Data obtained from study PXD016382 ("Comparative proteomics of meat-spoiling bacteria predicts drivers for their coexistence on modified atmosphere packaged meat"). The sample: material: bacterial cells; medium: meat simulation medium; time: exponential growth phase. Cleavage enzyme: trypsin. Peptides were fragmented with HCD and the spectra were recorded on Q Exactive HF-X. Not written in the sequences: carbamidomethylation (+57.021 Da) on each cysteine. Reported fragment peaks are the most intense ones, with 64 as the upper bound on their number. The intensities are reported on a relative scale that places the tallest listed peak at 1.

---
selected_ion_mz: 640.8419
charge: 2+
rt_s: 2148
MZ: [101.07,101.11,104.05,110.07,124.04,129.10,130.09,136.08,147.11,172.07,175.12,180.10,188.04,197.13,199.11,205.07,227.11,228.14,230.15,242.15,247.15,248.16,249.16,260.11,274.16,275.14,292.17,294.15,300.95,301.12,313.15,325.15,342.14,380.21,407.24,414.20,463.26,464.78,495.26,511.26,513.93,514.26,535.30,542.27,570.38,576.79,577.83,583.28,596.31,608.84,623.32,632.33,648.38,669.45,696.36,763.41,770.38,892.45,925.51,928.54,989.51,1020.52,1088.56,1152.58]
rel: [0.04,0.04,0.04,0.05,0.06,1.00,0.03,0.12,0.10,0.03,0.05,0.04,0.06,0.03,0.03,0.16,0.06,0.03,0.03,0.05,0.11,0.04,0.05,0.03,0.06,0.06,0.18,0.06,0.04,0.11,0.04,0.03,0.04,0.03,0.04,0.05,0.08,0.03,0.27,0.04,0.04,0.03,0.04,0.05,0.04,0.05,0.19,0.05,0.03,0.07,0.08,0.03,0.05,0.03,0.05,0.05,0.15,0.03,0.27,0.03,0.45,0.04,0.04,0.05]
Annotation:
| m/z | ion |
|---|---|
| 147.11 | y1 |
| 294.15 | y2 |
| 407.24 | y3 |
| 535.30 | y4 |
| 648.38 | y5 |
| 763.41 | y6 |
| 892.45 | y7 |
| 989.51 | y8 |
| 495.26 | y8++ |
| 1152.58 | y9 |
| 576.79 | y9++ |
| 292.17 | b2 |
| 129.10 | y1-H2O |
| 130.09 | y1-NH3 |
| 230.15 | y2-CH4SO |
| 925.51 | y8-CH4SO |
| 463.26 | y8-CH4SO++ |
| 274.16 | b2-H2O |
| 275.14 | b2-NH3 |
| 101.11 | a1 |
| 608.84 | precursor-CH4SO++ |
| 632.33 | precursor-NH3++ |
| 342.14 | internal PED |
| 583.28 | internal PEDIQ |
| 696.36 | internal PEDIQL |
| 101.07 | Imm-Q |
| 104.05 | Imm-M |
| 136.08 | Imm-Y |
Sequence: KYPEDIQLM(ox)K
Confidence in the match: secure, 99%
PTMs: oxidation on M9; Molecular formula: C57H93N13O18S; Backbone bonds with an ion: 9 of 9; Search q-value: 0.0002; Source protein: Glycoside hydrolase family 1 protein (RAK27_00820, A0AAW9JNN0); Location: 61-70